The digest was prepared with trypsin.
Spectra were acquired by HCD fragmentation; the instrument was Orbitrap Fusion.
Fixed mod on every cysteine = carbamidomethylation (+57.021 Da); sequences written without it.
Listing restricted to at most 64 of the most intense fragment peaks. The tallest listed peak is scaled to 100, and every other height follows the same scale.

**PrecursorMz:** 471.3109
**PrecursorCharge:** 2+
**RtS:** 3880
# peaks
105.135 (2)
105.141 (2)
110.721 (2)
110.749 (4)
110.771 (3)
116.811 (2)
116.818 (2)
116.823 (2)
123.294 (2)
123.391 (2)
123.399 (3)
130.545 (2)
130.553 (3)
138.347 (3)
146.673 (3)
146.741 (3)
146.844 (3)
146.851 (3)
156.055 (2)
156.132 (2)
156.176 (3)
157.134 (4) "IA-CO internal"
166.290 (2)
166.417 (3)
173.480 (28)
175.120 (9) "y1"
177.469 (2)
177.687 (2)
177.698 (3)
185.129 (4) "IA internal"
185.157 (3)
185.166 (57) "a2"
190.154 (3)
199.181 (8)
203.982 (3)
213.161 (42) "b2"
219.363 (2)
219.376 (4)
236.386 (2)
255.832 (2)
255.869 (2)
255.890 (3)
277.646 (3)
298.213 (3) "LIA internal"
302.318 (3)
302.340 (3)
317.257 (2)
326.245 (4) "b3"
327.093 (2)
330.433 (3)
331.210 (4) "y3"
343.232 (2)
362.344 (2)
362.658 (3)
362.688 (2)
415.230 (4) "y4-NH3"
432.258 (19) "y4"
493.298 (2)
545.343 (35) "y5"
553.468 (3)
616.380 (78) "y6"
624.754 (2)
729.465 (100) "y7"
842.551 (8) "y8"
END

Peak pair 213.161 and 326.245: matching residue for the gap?
The match is leucine or isoleucine (L/I): gap 113.084, residue mass 113.084.

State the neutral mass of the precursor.
Using (m/z − 1.00728) × 2, the mass is 940.607 Da.

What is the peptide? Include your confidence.
VLIAITGVR (confidence 0.99)